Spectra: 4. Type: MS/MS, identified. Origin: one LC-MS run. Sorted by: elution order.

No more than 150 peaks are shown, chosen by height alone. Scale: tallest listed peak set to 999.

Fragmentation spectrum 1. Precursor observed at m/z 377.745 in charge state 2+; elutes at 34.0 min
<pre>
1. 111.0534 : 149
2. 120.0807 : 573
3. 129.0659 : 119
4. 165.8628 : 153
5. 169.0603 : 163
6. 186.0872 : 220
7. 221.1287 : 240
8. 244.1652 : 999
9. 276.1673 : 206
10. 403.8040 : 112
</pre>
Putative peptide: GQIVIPK
Probability: 90%
Lower-ranked matches: n/a
Elemental formula: C35H63N9O9
Calculated monoisotopic mass: 753.4749 Da
Bond coverage: 2 of 6
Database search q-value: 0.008
Assignments:
* 169.0603 = b2-17
* 186.0872 = b2
* 244.1652 = y2

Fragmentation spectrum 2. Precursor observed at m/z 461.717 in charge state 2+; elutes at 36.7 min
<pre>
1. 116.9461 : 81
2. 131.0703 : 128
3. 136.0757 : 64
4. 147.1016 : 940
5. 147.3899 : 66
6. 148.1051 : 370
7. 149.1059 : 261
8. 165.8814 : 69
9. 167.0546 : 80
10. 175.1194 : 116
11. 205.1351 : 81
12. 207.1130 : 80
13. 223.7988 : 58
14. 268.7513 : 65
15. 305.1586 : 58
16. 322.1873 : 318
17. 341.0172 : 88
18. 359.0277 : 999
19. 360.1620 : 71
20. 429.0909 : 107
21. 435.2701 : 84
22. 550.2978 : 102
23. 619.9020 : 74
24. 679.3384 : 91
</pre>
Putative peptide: ENEDIFR
Probability: 99%
Lower-ranked matches: n/a
Elemental formula: C39H59N11O15
Calculated monoisotopic mass: 921.4192 Da
Bond coverage: 5 of 6
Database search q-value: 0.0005
Assignments:
* 175.1194 = y1
* 305.1586 = y2-17
* 322.1873 = y2
* 435.2701 = y3
* 550.2978 = y4
* 679.3384 = y5

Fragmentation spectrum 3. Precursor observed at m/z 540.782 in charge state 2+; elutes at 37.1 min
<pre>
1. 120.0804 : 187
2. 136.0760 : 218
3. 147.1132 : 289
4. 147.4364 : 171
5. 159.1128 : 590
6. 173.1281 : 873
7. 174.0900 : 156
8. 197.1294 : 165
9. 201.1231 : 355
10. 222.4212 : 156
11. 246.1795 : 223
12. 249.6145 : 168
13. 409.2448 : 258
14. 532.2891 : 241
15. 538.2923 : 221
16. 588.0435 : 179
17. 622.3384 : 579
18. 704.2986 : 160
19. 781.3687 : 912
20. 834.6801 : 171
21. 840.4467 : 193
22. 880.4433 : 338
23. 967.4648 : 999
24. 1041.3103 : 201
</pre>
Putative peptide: LSVDQEYVK
Probability: 99%
Lower-ranked matches: n/a
Elemental formula: C48H77N11O17
Calculated monoisotopic mass: 1079.5499 Da
Bond coverage: 7 of 8
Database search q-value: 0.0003
Assignments:
* 136.0760 = imm(Y)
* 147.1132 = y1
* 173.1281 = a2
* 201.1231 = b2
* 246.1795 = y2
* 409.2448 = y3
* 538.2923 = y4
* 781.3687 = y6
* 880.4433 = y7
* 967.4648 = y8

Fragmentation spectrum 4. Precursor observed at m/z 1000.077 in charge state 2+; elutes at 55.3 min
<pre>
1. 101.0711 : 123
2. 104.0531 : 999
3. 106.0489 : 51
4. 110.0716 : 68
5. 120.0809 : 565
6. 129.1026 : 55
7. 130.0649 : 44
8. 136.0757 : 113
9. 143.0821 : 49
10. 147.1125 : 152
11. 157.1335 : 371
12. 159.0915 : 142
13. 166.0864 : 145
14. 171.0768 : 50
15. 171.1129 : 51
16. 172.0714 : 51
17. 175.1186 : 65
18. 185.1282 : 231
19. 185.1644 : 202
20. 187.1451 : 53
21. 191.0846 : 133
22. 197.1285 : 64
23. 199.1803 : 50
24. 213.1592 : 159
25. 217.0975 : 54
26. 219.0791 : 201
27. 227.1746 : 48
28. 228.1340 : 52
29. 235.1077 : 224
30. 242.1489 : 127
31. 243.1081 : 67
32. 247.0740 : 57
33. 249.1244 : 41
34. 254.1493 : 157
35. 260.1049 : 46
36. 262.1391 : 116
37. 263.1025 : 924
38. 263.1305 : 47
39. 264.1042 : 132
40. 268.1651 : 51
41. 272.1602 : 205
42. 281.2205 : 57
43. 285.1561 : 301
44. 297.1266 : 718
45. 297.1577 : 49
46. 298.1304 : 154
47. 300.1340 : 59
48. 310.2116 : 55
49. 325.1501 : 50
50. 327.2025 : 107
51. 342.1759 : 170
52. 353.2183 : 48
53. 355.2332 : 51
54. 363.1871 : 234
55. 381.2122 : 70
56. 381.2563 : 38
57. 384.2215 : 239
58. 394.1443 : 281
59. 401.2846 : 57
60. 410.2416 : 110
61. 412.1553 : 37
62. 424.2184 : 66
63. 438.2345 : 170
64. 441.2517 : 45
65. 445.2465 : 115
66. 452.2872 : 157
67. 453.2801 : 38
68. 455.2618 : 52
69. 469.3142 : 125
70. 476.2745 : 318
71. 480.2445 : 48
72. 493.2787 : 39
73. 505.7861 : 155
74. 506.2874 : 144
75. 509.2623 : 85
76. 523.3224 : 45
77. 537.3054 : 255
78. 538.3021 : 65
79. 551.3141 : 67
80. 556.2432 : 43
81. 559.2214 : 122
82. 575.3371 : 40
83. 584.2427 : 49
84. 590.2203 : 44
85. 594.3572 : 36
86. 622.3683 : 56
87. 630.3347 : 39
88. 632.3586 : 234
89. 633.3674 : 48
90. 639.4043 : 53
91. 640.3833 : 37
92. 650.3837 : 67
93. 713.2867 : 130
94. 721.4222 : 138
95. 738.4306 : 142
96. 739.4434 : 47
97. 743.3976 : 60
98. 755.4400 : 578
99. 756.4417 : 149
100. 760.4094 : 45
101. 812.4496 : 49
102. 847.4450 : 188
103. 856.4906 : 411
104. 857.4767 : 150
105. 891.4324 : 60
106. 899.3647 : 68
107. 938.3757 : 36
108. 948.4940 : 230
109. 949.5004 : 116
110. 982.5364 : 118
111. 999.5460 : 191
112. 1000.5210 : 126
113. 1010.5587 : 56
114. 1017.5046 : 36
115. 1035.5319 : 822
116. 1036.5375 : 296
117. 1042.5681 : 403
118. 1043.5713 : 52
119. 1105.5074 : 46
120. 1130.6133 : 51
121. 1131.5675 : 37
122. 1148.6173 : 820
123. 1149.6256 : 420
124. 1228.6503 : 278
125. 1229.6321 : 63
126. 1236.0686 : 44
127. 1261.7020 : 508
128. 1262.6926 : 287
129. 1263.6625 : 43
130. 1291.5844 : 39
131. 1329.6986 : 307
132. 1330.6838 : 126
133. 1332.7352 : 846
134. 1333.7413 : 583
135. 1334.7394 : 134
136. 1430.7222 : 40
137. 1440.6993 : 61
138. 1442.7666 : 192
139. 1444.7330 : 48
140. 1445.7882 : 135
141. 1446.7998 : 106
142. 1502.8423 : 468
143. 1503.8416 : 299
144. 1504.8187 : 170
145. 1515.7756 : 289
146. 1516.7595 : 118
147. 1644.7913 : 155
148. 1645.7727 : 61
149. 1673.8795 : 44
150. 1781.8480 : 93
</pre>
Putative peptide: VLNGLGIAIISTSQGVLTDK
Probability: 99%
Lower-ranked matches: n/a
Elemental formula: C88H155N23O29
Calculated monoisotopic mass: 1998.1361 Da
Bond coverage: 16 of 19
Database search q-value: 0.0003
Assignments:
* 101.0711 = imm(Q)
* 129.1026 = y1-18
* 147.1125 = y1
* 185.1644 = a2
* 213.1592 = b2
* 228.1340 = GLG internal
* 242.1489 = GIA internal
* 262.1391 = y2
* 285.1561 = LNG internal
* 327.2025 = b3
* 342.1759 = NGLG internal
* 355.2332 = LGIA internal
* 363.1871 = y3
* 384.2215 = b4
* 476.2745 = y4
* 509.2623 = y10-18^2
* 537.3054 = b6-17
* 575.3371 = y5
* 632.3586 = y6
* 633.3674 = y6 13C
* 650.3837 = b7-17
* 721.4222 = b8-17
* 743.3976 = y7-17
* 847.4450 = y8
* 948.4940 = y9
* 949.5004 = y9 13C
* 1035.5319 = y10
* 1036.5375 = y10 13C
* 1130.6133 = y11-18
* 1148.6173 = y11
* 1149.6256 = y11 13C
* 1261.7020 = y12
* 1332.7352 = y13
* 1333.7413 = y13 13C
* 1334.7394 = y13 13C2
* 1502.8423 = y15
* 1503.8416 = y15 13C

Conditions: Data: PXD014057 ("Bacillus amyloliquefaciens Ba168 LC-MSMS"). The sample originates from Bacillus amyloliquefaciens. Recorded for this sample: strain: Ba168 (CGMCC 6462); material: culture supernatant proteins; medium: inorganic nitrogen medium (glucose, ammonium sulfate); time: 72 h; extract: ammonium sulfate precipitate, tryptic digest. Proteolytic enzyme: trypsin. The peptides were measured on Q Exactive.